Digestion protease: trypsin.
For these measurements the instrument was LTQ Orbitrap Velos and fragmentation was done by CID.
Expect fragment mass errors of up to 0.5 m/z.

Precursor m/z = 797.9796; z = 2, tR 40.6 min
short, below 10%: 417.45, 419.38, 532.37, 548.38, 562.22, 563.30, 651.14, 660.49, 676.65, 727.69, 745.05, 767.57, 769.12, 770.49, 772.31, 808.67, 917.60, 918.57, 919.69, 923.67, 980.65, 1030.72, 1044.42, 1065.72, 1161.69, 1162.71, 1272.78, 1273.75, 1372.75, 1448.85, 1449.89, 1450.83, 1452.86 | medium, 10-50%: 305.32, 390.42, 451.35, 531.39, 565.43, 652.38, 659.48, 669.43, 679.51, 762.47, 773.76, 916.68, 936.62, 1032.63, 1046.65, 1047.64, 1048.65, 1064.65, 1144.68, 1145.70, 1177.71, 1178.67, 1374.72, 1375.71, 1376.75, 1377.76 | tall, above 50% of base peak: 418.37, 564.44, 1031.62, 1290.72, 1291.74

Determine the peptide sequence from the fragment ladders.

Precursor m/z 797.9796 at 2+ works out to 1593.945 Da neutral mass.

Reading from the C-terminal end, the y series starts at water plus a proton (19.018):
y1 451.35: +432.33 = K(+304.21)
y2 564.44: +113.09 = L/I
y3 679.51: +115.07 = D
y5 936.62: +257.11 = a gap that fits A + W, or C(+57.02) + P, or E + Q, or R + T (order open)
y6 1064.65: +128.03 = Q
y7 1177.71: +113.06 = L/I
Last y ion to whole peptide (MH+): 417.24 = L/I with the terminal +304.21

The b-ion series, read from the N-terminus, with a start of 1.007 (one proton):
b1 418.37: +417.36 = L/I with the terminal +304.21
b2 531.39: +113.02 = L/I
b3 659.48: +128.09 = Q
b5 916.68: +257.20 = a gap that fits A + W, or C(+57.02) + P, or E + Q, or R + T (order open)
b6 1031.62: +114.94 = D
b7 1144.68: +113.06 = L/I
MH+ minus water minus the last b ion: 432.26 = K(+304.21)

The steps fix [iTRAQ8plex]-LLQ<257.20>DLK[iTRAQ8plex], where a mass stands for residues that they leave open. L is written for L/I.

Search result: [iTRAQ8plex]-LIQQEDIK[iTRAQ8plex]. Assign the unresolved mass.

Gap 257.20 -> QE (257.101)
Whole peptide: calculated 1593.955 Da, measured 1593.945.

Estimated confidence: 99%
Annotated peaks:
m/z 1031.62: b6
m/z 564.44: y2
m/z 418.37: b1
m/z 451.35: y1
m/z 1177.71: y7
m/z 1032.63: b6 isotope
m/z 531.39: b2
m/z 1047.64: y6-NH3
m/z 1144.68: b7
m/z 1178.67: y7 isotope
m/z 659.48: b3
m/z 1064.65: y6
m/z 916.68: b5
m/z 679.51: y3
m/z 1046.65: y6-H2O
m/z 1145.70: b7 isotope
m/z 565.43: y2 isotope
m/z 936.62: y5
m/z 390.42: a1
m/z 1048.65: y6-NH3 isotope
m/z 917.60: b5 isotope
m/z 532.37: b2 isotope
m/z 770.49: b4-NH3
m/z 1065.72: y6 isotope
m/z 419.38: b1 isotope
m/z 660.49: b3 isotope